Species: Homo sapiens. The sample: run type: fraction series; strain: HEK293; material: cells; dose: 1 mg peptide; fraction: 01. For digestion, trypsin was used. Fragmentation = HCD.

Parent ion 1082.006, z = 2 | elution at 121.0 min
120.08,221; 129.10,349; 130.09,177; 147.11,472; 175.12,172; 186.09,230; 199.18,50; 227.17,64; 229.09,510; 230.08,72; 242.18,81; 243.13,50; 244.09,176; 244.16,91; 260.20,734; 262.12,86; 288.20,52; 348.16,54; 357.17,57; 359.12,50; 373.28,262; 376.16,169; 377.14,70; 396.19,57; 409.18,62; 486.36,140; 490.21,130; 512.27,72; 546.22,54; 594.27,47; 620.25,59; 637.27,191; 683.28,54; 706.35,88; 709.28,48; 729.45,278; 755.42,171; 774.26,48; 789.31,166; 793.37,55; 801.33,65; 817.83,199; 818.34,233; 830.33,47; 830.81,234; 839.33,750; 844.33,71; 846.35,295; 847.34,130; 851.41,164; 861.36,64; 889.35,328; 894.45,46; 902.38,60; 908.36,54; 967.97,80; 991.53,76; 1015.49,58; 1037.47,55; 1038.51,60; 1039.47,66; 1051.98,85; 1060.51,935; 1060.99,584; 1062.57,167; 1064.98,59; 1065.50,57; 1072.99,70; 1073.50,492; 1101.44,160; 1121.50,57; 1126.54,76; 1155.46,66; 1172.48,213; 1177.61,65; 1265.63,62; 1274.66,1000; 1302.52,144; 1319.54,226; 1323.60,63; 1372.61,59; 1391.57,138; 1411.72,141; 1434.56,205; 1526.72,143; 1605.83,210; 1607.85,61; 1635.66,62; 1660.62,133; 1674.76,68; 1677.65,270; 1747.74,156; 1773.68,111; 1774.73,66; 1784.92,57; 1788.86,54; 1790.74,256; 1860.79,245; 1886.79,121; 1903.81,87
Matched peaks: {"120.08": "immonium F", "129.10": "y1-H2O+", "130.09": "y1-NH3+", "147.11": "y1+", "199.18": "int(LI-CO)", "227.17": "int(LI)", "229.09": "b2+", "230.08": "int(DN)", "242.18": "y2-H2O+", "243.13": "int(EL)", "244.09": "int(NE)", "260.20": "y2+", "262.12": "int(FN)", "348.16": "a3+", "357.17": "int(NEL)", "373.28": "y3+", "376.16": "b3+", "409.18": "int(FNF)", "486.36": "y4+", "490.21": "b4+", "546.22": "int(PDAFD)", "620.25": "b5-NH3+", "637.27": "b5+", "706.35": "y12++", "709.28": "b12-NH3++", "729.45": "y6+", "830.33": "b14-H2O++", "830.81": "b14-NH3++", "839.33": "b14++", "861.36": "a7+", "889.35": "b7+", "967.97": "y16++", "991.53": "y8+", "1062.57": "y9+", "1072.99": "parent-H2O++", "1073.50": "parent-NH3++", "1101.44": "b9+", "1155.46": "b10-NH3+", "1172.48": "b10+", "1177.61": "y10+", "1274.66": "y11+", "1302.52": "b11-NH3+", "1319.54": "b11+", "1411.72": "y12+", "1434.56": "b12+", "1526.72": "y13+", "1660.62": "b14-NH3+", "1677.65": "b14+", "1773.68": "b15-NH3+", "1790.74": "b15+", "1886.79": "b16-NH3+", "1903.81": "b16+"}
Peptide matches:
- (+43.01)-GQFNFDHPDAFDNELILK (confidence 99%)
Chemical formula: C98H139N25O31
Bonds covered: 15 of 17
Protein: Uridine-cytidine kinase 2 (UCK2, Q9BZX2)
Observed mass: 2161.997 Da
Order taken from the database: G1-Q2, N13-E14